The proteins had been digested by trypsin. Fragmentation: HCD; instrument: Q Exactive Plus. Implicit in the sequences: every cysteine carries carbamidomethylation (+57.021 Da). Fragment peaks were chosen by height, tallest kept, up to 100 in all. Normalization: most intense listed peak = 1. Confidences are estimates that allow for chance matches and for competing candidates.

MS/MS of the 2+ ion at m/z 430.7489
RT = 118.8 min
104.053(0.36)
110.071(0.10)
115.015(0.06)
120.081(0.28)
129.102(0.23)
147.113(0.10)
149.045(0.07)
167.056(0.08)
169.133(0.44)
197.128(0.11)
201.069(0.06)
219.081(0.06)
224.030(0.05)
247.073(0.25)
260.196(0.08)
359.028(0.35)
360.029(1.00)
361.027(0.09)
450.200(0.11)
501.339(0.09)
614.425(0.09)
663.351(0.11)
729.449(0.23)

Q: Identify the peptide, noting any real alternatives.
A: MDLAGLLK
Reliability: 95%

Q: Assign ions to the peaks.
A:
* 104.05 = immonium M
* 129.10 = y1-18
* 147.11 = y1
* 219.08 = a2
* 247.07 = b2
* 260.20 = y2
* 501.34 = y5
* 614.43 = y6
* 729.45 = y7